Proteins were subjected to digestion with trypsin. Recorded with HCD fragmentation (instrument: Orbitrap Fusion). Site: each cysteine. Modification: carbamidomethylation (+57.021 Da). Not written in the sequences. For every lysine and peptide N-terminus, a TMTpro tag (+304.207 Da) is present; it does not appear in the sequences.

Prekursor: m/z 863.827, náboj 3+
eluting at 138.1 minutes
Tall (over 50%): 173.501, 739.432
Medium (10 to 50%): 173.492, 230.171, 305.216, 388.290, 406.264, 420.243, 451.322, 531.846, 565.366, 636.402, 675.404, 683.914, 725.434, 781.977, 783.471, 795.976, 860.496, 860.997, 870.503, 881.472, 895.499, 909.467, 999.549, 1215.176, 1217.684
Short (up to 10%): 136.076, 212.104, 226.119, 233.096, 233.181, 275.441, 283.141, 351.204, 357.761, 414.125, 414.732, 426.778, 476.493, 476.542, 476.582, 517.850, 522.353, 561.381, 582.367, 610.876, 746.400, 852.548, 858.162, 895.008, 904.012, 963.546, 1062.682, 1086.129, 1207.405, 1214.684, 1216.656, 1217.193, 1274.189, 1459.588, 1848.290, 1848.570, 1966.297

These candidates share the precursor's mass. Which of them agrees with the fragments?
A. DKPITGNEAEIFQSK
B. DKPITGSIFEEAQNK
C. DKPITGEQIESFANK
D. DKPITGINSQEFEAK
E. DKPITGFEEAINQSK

Candidate C, DKPITGEQIESFANK.

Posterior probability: 99%
Assignments:
y1 +K	451.322
y2 +N	565.366
y3 +A	636.402
y4 +F	783.471
y5 +S	870.503
y6 +E	999.549
b1 +D	420.243
b2 +K	852.548
b2++	426.778
b4 +PI	1062.682
b4++	531.846
b5++ +T	582.367
b6++ +G	610.876
b7++ +E	675.404
b8++ +Q	739.432
b9++ +I	795.976
b10++ +E	860.496
b11++ +S	904.012
b11-H2O++	895.008
b11-NH3++	895.499
prec-NH3+++	858.162
whole tag	305.216
b10++ 13C	860.997